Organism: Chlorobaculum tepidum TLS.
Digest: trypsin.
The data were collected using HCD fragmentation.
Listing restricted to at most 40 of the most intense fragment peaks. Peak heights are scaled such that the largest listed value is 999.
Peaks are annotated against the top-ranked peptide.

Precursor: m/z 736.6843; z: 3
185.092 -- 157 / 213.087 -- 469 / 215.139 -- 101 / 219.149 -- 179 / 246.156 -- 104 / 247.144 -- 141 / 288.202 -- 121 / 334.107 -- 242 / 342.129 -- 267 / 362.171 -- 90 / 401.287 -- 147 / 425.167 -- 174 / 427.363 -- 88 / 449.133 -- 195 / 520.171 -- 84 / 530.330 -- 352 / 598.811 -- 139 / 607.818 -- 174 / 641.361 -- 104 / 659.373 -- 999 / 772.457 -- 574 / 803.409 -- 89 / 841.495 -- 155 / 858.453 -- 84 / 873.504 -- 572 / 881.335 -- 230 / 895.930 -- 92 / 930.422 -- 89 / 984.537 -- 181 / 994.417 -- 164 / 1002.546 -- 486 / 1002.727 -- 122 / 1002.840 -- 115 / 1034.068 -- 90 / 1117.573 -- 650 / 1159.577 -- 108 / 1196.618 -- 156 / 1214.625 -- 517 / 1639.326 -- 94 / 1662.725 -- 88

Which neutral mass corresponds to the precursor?
Mass (neutral) 2207.031 Da, computed as (m/z − 1.00728) × 3.

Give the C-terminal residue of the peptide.
Arginine (R)

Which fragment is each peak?
288.202: y2
401.287: y3
530.330: y4
659.373: y5
772.457: y6
873.504: y7
1002.546: y8
1117.573: y9
1214.625: y10
607.818: y10++
247.144: b2
362.171: b3
881.335: b8
994.417: b9
641.361: y5-H2O
984.537: y8-H2O
1196.618: y10-H2O
598.811: y10-H2O++
930.422: b9-CH4SO
219.149: a2
185.092: PD-CO internal
213.087: PD internal
215.139: TI internal
334.107: DAM[+15.9949] internal
342.129: PDE internal
449.133: M[+15.9949]ADD internal

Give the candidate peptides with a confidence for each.
FVDAM[+15.9949]ADDLPDETIEEIIR (confidence 0.99)

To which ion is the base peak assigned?
m/z 659.373 is assigned as y5, that is, the last 5 residues (EEIIR), charge 1+.

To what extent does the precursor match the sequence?
The computed m/z is 736.6841; the error is therefore +0.3 ppm.